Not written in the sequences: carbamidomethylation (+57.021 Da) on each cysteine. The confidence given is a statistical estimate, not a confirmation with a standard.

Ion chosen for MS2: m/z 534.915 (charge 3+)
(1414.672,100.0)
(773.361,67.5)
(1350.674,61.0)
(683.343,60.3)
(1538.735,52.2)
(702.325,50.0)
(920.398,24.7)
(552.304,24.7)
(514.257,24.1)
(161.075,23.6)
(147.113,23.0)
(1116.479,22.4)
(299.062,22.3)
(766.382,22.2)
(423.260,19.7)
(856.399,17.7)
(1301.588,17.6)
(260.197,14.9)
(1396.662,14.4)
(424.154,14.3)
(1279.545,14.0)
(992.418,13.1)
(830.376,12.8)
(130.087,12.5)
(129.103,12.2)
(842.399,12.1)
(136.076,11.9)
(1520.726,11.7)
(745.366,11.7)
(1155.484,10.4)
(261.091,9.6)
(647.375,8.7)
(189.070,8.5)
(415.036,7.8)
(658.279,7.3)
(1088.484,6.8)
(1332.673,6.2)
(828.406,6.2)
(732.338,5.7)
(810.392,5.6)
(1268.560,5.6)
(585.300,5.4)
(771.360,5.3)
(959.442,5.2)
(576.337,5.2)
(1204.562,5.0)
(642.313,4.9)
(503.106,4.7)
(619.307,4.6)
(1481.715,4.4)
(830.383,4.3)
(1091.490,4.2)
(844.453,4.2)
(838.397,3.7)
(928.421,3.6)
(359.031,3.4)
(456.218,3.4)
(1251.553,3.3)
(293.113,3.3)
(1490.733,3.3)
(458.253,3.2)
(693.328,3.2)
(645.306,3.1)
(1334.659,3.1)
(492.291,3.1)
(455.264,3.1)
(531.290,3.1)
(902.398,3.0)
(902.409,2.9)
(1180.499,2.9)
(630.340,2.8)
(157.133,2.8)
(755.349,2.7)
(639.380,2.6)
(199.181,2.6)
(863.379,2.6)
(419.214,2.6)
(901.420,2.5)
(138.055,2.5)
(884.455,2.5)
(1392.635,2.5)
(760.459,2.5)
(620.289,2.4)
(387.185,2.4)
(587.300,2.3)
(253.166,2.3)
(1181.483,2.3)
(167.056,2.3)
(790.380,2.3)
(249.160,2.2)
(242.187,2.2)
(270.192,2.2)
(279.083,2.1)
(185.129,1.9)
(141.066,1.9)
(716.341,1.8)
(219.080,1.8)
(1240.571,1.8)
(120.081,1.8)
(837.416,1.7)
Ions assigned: y1-H2O+ 129.103, y1-NH3+ 130.087, Y immonium 136.076, y1+ 147.113, a2+ 161.075, b2+ 189.070, int AM[Oxidation] 219.080, y2-H2O+ 242.187, y2+ 260.197, int ME 261.091, int LR 270.192, int M[Oxidation]M 279.083, int EY 293.113, b7++ 387.185, y3+ 423.260, int MEY 424.154, b4+ 458.253, y4+ 552.304, b5+ 587.300, y5+ 683.343, b6+ 702.325, a7+ 745.366, b7-H2O+ 755.349, y6-CH4SO+ 766.382, b7+ 773.361, y6+ 830.376, y7-CH4SO+ 837.416, b8-CH4SO+ 856.399, y7+ 901.420, b8+ 920.398, b10-CH4SO+ 1116.479, b11-CH4SO+ 1279.545, y10+ 1301.588, y11-CH4SO+ 1350.674, b12-CH4SO+ 1392.635, y11-H2O+ 1396.662, y11+ 1414.672, y12-CH4SO+ 1481.715
Suggested sequence: GMLREDAM[Oxidation]MEYLK, 99%
Mods: oxidation on M8 | Elemental formula: C67H111N17O22S3 | Calculated mass: 1601.7252 Da | Explained intensity: 67% | Bonds covered: 11 of 12 | Measured neutral mass: 1601.723 Da

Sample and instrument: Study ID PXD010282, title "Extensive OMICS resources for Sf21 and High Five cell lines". The study covers Spodoptera frugiperda and Trichoplusia ni. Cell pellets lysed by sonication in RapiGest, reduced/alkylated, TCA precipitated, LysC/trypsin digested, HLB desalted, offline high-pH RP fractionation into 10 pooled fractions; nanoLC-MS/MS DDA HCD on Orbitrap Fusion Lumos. Peptides were produced with trypsin as the protease. Charge deconvolution was applied to those fragments whose charge was readable.